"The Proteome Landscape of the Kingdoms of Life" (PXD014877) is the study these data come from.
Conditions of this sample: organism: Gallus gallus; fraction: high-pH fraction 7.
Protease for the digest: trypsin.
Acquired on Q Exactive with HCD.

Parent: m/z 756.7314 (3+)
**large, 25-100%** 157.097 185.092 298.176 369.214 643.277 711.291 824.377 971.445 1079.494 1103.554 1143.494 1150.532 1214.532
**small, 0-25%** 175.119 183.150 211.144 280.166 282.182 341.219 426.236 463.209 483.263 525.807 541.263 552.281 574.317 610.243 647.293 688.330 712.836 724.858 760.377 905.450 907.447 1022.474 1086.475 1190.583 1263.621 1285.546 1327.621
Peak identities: y1 at 175.12, y7 at 905.45, y9 at 1103.55, y9^2 at 552.28, y10 at 1190.58, b9^2 at 483.26, b11-18^2 at 574.32
Candidates: {"ASTK(+57.02)LHVGNISPTC(+57.02)TNLELR": "unlikely, 25%", "ASTKLH(+57.02)VGNISPTC(+57.02)TNLELR": "unlikely, 10%", "none of these": "likely, 65%"}
The fragments leave the site open.
Measured neutral mass: 2267.172 Da